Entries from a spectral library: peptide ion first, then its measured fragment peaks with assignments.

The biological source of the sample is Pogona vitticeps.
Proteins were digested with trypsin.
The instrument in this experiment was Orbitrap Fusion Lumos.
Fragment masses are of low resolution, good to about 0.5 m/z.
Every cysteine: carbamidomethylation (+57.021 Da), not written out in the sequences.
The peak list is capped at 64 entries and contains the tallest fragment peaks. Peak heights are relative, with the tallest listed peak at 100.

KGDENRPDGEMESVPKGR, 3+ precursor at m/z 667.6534
229.31 3 y(4)²⁺
301.25 2 b(3)
341.11 2
355.09 2
359.12 5
429.19 4
430.30 2
448.17 2
456.69 6
457.35 21 y(4)
515.09 6
541.31 2
545.48 3 y(10)²⁺
549.76 5 b(10)²⁺
556.48 2 y(5)
577.50 2
590.25 2
595.40 2
615.28 4 b(11)²⁺
625.27 5
630.19 2
635.97 3
641.61 2
643.52 8 y(6)
647.05 2
648.21 3
651.60 3 y(12)²⁺
652.88 3
656.24 10
662.32 100
679.78 4 b(12)²⁺
680.41 5
700.40 2 b(6)
705.69 2
714.57 4
723.30 5 b(13)²⁺
729.61 2 y(13)²⁺
750.09 2
758.55 5
764.06 5
772.58 12 y(7)
773.48 4 y(7)+i
784.39 4
786.61 10 y(14)²⁺
842.29 3
844.12 3
851.15 12 y(15)²⁺
870.51 2
871.48 4
903.55 5 y(8)
908.63 12 y(16)²⁺
913.60 4
928.18 6
937.19 70 y(17)²⁺
942.52 3
970.54 2
972.54 3
1030.52 4
1081.54 2
1089.55 13 y(10)
1098.56 3 b(10)
1358.58 2 b(12)
1544.70 2 b(14)
1598.80 2
Est. probability: 0.99